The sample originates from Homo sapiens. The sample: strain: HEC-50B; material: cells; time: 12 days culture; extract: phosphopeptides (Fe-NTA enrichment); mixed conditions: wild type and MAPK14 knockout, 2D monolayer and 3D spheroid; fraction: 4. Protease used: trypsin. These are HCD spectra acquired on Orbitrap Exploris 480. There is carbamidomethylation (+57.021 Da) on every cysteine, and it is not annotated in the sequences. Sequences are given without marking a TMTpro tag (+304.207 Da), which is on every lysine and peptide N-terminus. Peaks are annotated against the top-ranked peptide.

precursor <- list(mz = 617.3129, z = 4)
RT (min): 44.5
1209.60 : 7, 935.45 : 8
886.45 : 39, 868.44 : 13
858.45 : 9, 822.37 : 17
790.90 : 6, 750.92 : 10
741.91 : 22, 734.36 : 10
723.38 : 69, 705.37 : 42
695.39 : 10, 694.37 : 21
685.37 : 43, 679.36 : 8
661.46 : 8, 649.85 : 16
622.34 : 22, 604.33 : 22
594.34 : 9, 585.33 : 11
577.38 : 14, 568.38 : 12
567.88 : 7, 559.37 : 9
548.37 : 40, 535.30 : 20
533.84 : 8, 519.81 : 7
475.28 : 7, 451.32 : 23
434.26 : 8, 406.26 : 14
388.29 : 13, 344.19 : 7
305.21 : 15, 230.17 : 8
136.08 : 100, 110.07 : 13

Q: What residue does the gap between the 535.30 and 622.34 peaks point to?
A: For a gap of 87.04, the match is serine (S), with residue mass 87.03.

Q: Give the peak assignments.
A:
- immonium Y, 136.08
- b4, 723.38
- y9-H3PO4²⁺, 685.37
- b4-H2O, 705.37
- y2, 548.37
- b5, 886.45
- y1, 451.32
- y10-H3PO4²⁺, 741.91
- b3-H2O, 604.33
- b3, 622.34
- b2, 535.30
- y8-H3PO4²⁺, 649.85
- tag ion, 305.21
- b1, 406.26
- b5-H2O, 868.44
- immonium H, 110.07
- y7-H3PO4²⁺, 585.33
- b10²⁺, 734.36
- a4, 695.39
- a5, 858.45
- a3, 594.34
- y6-H3PO4²⁺, 519.81
- y10²⁺, 790.90

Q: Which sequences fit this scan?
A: TESTYLAEMHRQS(ph)PK
Probability correct: 0.99
Close rivals: none

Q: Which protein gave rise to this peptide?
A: Protein Aster-B (GRAMD1B, Q3KR37), residues 538 to 552.

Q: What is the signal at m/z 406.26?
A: The peak at m/z 406.26 comes from b1, that is, the first residue (T), charge 1+.

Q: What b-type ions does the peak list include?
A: b1, b2, b3, b4, b5 and b10.